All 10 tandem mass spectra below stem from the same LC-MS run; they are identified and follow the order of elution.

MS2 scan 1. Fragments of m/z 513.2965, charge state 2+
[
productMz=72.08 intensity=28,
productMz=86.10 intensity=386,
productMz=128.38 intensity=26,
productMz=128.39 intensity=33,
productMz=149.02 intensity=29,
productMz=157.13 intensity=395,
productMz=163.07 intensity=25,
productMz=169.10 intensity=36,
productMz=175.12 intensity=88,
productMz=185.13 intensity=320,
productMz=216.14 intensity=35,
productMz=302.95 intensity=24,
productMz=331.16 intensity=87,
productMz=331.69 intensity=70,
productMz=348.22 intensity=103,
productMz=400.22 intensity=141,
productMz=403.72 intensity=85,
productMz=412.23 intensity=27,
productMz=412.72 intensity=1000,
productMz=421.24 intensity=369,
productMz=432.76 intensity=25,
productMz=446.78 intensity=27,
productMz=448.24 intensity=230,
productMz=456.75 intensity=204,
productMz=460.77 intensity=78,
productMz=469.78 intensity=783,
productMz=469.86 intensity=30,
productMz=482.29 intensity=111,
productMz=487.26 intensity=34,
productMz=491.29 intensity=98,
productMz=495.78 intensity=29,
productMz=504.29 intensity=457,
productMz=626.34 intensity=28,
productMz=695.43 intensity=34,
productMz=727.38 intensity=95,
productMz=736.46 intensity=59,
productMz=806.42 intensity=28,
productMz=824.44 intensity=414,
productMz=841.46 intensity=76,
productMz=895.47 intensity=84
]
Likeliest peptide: IAPTRRPAGS
Confidence: almost certain
Precursor mass error: +0.7 ppm
What each peak is: 163.07 y2, 331.16 y4, 487.26 y5, 841.46 y8, 421.24 y8²⁺, 456.75 y9²⁺, 185.13 b2, 695.43 b6, 348.22 b6²⁺, 460.77 b9²⁺, 626.34 y6-NH3, 727.38 y7-NH3, 824.44 y8-NH3, 412.23 y8-H2O²⁺, 412.72 y8-NH3²⁺, 895.47 y9-NH3, 448.24 y9-NH3²⁺, 157.13 a2, 504.29 prec-H2O²⁺, 169.10 internal AP, 86.10 immonium L/I

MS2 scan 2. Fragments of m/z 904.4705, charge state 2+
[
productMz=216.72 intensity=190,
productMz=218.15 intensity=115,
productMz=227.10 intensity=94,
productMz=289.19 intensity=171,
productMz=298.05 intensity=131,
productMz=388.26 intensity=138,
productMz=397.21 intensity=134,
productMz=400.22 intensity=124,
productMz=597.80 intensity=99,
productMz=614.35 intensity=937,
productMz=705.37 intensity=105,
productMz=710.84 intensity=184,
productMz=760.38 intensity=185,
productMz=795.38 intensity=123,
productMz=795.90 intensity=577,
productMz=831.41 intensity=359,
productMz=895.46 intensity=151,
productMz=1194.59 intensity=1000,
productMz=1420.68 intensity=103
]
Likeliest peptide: GKVDHALRSDDPEVAAK
Confidence: highly likely
Precursor mass error: +2.2 ppm
What each peak is: 218.15 y2, 289.19 y3, 388.26 y4, 614.35 y6, 400.22 b4, 1194.59 b11, 597.80 b11²⁺, 1420.68 b13, 710.84 b13²⁺, 760.38 b14²⁺, 795.90 b15²⁺, 831.41 b16²⁺, 895.46 prec-H2O²⁺, 227.10 internal PE, 397.21 internal PEVA

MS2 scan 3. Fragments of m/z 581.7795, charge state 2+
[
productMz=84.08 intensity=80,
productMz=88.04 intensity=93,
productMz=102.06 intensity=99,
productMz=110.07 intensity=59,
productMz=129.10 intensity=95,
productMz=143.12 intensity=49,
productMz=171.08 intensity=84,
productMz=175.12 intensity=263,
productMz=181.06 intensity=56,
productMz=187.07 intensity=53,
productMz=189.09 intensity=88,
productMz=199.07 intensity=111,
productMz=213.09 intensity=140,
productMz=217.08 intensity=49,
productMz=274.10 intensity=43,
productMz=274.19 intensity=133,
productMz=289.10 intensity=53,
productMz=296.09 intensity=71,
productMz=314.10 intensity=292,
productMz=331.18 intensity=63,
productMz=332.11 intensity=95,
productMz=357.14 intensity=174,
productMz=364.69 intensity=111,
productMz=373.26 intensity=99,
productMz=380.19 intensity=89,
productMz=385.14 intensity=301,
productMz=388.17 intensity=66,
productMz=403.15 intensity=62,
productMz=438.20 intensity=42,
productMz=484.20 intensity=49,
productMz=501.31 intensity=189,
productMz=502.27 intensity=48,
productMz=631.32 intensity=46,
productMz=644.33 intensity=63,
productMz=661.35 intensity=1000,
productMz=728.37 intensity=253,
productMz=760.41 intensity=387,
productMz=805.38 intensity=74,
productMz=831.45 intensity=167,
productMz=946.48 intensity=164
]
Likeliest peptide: ESDAVC[Carbamidomethyl]QVVR
Confidence: almost certain
Precursor mass error: -0.3 ppm
What each peak is: 175.12 y1, 274.19 y2, 373.26 y3, 501.31 y4, 661.35 y5, 331.18 y5²⁺, 760.41 y6, 831.45 y7, 946.48 y8, 217.08 b2, 332.11 b3, 403.15 b4, 199.07 b2-H2O, 314.10 b3-H2O, 385.14 b4-H2O, 484.20 b5-H2O, 102.06 a1, 189.09 a2, 187.07 internal DA, 274.10 internal SDA, 289.10 internal C[Carbamidomethyl]Q, 388.17 internal VC[Carbamidomethyl]Q, 88.04 immonium D
Probably co-isolated: ELHPDVNPDPEAQQR (3+), giving 380.19 b3, 631.32 y5, 728.37 y6, 805.38 b7

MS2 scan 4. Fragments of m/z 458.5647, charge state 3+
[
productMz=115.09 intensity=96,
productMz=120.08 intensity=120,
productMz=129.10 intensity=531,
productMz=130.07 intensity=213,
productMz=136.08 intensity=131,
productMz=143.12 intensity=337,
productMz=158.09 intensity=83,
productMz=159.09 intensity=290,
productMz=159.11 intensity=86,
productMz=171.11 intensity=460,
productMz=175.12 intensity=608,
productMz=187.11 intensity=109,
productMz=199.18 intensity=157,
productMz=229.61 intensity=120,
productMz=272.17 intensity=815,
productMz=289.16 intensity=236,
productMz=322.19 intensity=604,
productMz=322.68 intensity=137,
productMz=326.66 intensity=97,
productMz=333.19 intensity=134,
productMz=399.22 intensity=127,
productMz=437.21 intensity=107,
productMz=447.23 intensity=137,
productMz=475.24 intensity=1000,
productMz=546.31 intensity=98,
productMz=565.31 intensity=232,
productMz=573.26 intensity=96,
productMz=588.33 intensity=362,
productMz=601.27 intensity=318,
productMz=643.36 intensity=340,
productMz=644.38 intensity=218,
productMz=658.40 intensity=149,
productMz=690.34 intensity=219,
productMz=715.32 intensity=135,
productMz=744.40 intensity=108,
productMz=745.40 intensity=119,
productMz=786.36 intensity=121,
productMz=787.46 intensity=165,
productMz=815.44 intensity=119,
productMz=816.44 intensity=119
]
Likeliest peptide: AAKDVDDALWNR
Confidence: highly likely
Precursor mass error: -0.9 ppm
What each peak is: 175.12 y1, 289.16 y2, 475.24 y3, 588.33 y4, 715.32 b7, 786.36 b8, 158.09 y1-NH3, 229.61 y3-NH3²⁺, 115.09 a2, 159.09 immonium W
Probably co-isolated: VATPVNWK (2+), giving 171.11 b2, 333.19 y2, 447.23 y3, 546.31 y4, 643.36 y5, 744.40 y6, 815.44 y7

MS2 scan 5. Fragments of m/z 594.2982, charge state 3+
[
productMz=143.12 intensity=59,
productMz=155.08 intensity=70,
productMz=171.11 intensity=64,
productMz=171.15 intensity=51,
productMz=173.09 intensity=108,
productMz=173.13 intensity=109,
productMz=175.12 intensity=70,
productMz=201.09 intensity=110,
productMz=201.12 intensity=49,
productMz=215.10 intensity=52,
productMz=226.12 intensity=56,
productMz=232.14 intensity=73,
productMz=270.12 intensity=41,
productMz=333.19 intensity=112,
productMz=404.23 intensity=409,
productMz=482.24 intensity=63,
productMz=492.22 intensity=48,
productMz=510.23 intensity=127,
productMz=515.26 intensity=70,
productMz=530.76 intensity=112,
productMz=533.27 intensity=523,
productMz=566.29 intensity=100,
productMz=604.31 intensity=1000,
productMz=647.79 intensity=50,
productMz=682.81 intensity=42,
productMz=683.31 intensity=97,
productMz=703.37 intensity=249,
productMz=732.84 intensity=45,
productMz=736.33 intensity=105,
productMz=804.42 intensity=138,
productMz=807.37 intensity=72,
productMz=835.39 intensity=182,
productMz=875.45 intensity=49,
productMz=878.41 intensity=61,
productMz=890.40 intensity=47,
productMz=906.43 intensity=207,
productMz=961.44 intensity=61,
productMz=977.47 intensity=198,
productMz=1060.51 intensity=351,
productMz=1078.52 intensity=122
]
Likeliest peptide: VDASHPEVAATVAEATGR
Confidence: almost certain
Precursor mass error: -1.3 ppm
What each peak is: 175.12 y1, 232.14 y2, 333.19 y3, 404.23 y4, 533.27 y5, 604.31 y6, 703.37 y7, 804.42 y8, 875.45 y9, 215.10 b2, 510.23 b5, 736.33 b7, 835.39 b8, 906.43 b9, 977.47 b10, 1078.52 b11, 515.26 y5-H2O, 492.22 b5-H2O, 1060.51 b11-H2O, 530.76 b11-H2O²⁺, 482.24 a5, 143.12 internal VA-CO, 155.08 internal AT-H2O, 171.11 internal VA, 173.09 internal AT, 173.13 internal TV-CO, 201.09 internal AE, 201.12 internal TV

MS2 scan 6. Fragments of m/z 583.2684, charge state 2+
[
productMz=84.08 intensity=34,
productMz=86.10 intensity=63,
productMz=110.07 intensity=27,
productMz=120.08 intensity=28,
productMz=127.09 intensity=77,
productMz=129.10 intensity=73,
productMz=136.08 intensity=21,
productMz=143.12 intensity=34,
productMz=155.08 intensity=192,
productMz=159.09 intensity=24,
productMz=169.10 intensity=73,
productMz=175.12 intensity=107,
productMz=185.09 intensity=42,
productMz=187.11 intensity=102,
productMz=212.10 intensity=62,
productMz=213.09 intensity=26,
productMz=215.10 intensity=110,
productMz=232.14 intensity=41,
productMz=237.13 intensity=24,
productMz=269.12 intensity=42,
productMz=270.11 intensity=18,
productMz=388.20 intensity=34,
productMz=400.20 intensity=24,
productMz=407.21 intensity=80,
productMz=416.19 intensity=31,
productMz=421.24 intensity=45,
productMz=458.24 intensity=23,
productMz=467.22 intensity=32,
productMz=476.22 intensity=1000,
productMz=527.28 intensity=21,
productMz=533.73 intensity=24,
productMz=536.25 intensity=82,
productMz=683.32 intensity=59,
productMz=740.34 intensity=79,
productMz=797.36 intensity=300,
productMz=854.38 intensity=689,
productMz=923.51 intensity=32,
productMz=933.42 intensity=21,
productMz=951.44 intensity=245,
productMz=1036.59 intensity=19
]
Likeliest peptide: VDPGGGFETMR
Confidence: almost certain
Precursor mass error: -1.0 ppm
What each peak is: 175.12 y1, 407.21 y3, 536.25 y4, 683.32 y5, 740.34 y6, 797.36 y7, 854.38 y8, 951.44 y9, 476.22 y9²⁺, 533.73 y10²⁺, 215.10 b2, 467.22 y9-H2O²⁺, 187.11 a2, 127.09 internal PG-CO, 155.08 internal PG, 185.09 internal DP-CO, 212.10 internal PGG, 213.09 internal DP, 269.12 internal PGGG, 270.11 internal DPG, 416.19 internal PGGGF, 120.08 immonium F

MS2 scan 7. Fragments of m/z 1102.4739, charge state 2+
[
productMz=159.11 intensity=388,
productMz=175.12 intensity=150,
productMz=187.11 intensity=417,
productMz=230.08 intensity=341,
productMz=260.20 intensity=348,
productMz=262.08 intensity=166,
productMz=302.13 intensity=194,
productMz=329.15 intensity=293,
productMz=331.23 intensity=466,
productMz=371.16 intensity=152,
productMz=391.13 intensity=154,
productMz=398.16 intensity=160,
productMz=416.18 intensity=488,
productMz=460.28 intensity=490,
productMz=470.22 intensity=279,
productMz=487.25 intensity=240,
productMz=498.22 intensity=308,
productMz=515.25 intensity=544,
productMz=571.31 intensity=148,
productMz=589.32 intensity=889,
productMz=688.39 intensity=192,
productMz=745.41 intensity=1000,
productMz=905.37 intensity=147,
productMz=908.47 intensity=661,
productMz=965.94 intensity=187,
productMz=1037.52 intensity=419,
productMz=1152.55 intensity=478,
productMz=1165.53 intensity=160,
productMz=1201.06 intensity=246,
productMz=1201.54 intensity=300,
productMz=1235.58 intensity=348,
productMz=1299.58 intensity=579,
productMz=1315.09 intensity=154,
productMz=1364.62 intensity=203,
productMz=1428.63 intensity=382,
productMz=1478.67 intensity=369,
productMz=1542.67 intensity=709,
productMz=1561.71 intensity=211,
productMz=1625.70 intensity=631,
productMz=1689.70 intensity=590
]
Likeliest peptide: SVDNVM[Oxidation]NEM[Oxidation]DEYGVEEALK
Confidence: almost certain
Precursor mass error: +1.6 ppm
What each peak is: 260.20 y2, 331.23 y3, 460.28 y4, 589.32 y5, 688.39 y6, 745.41 y7, 908.47 y8, 1037.52 y9, 1152.55 y10, 1299.58 y11, 1428.63 y12, 1542.67 y13, 1689.70 y14, 187.11 b2, 302.13 b3, 416.18 b4, 515.25 b5, 905.37 b8, 571.31 y5-H2O, 1235.58 y11-CH4SO, 1364.62 y12-CH4SO, 1478.67 y13-CH4SO, 1625.70 y14-CH4SO, 398.16 b4-H2O, 498.22 b5-NH3, 159.11 a2, 487.25 a5, 230.08 internal DN, 262.08 internal M[Oxidation]N, 329.15 internal VDN, 391.13 internal M[Oxidation]NE

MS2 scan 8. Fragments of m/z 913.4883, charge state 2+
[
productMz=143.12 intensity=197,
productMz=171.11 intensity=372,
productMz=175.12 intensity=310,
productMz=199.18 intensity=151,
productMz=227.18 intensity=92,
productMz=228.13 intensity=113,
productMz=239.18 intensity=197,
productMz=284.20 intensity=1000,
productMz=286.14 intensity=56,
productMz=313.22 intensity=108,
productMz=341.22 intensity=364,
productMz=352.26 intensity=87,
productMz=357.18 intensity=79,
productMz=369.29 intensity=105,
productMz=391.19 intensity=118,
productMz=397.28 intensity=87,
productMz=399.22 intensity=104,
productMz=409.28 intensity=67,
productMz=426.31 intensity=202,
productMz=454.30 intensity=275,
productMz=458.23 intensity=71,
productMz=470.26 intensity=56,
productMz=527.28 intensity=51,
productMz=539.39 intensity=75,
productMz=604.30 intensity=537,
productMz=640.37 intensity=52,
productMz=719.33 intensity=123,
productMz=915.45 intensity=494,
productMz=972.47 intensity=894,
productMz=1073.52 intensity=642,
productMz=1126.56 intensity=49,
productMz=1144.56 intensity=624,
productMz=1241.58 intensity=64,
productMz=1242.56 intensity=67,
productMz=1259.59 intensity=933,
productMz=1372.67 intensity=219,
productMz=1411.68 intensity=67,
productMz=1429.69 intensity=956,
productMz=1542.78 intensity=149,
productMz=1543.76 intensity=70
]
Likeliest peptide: GILIGIDATGPVDNVTDR
Confidence: almost certain
Precursor mass error: +2.1 ppm
What each peak is: 175.12 y1, 391.19 y3, 604.30 y5, 719.33 y6, 915.45 y8, 972.47 y9, 1073.52 y10, 1144.56 y11, 1259.59 y12, 1372.67 y13, 1429.69 y14, 1542.78 y15, 171.11 b2, 284.20 b3, 397.28 b4, 454.30 b5, 1126.56 y11-H2O, 1241.58 y12-H2O, 1242.56 y12-NH3, 1411.68 y14-H2O, 143.12 a2, 369.29 a4, 426.31 a5, 199.18 internal IL-CO, 227.18 internal IL, 286.14 internal GID, 357.18 internal GIDA, 399.22 internal IGID

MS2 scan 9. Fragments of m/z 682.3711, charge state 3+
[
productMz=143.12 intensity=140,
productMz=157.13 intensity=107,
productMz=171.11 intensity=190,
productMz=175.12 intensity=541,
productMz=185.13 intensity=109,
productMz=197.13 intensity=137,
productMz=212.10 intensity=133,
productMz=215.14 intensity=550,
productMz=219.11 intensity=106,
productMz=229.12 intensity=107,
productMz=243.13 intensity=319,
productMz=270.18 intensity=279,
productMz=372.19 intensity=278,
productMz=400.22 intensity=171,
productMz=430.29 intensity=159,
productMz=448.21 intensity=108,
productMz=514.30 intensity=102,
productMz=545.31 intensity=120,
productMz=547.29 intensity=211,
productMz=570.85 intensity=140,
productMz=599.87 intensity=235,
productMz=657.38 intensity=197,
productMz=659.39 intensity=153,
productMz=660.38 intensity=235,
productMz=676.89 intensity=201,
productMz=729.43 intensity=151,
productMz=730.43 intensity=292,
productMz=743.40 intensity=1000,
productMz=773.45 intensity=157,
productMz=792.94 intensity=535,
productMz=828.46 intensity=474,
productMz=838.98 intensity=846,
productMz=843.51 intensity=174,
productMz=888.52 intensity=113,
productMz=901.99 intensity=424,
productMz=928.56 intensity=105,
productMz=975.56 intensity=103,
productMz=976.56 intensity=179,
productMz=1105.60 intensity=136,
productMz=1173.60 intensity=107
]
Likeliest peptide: VRELFAVGDDAVLLVASDR
Confidence: highly likely
Precursor mass error: -1.9 ppm
What each peak is: 175.12 y1, 448.21 y4, 547.29 y5, 660.38 y6, 773.45 y7, 1173.60 b11

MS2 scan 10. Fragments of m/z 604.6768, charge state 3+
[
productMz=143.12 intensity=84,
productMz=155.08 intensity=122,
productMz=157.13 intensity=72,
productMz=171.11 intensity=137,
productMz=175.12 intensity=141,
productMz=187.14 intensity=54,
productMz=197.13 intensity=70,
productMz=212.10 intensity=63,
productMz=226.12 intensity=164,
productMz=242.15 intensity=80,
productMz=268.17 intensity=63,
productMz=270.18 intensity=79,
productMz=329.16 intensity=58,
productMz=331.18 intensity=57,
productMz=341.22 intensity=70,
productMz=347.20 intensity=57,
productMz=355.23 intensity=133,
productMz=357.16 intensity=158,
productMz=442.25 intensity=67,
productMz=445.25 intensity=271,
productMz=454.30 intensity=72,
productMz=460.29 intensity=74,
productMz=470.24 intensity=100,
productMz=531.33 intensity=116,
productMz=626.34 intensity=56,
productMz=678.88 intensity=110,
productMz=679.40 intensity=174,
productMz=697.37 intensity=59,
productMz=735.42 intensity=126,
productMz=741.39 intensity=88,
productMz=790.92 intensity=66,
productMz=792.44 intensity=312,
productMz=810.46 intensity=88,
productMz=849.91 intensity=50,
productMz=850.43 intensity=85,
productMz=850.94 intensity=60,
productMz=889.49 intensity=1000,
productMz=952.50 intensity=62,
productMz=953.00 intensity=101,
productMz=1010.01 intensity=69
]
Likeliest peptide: VAVALPGAMLPGGFAITAR
Confidence: almost certain
Precursor mass error: -2.3 ppm
What each peak is: 175.12 y1, 347.20 y3, 460.29 y4, 531.33 y5, 735.42 y7, 792.44 y8, 889.49 y9, 445.25 y9²⁺, 171.11 b2, 270.18 b3, 341.22 b4, 454.30 b5, 810.46 b9, 143.12 a2, 155.08 internal PG, 212.10 internal PGG, 226.12 internal PGA, 242.15 internal AVA, 268.17 internal LPG, 355.23 internal AVAL, 357.16 internal PGAM, 470.24 internal PGAML

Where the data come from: The sample was taken from Frankia alni ACN14a. Conditions of this sample: strain: ACN14a. The proteins were cleaved with trypsin. Instrument = Q Exactive.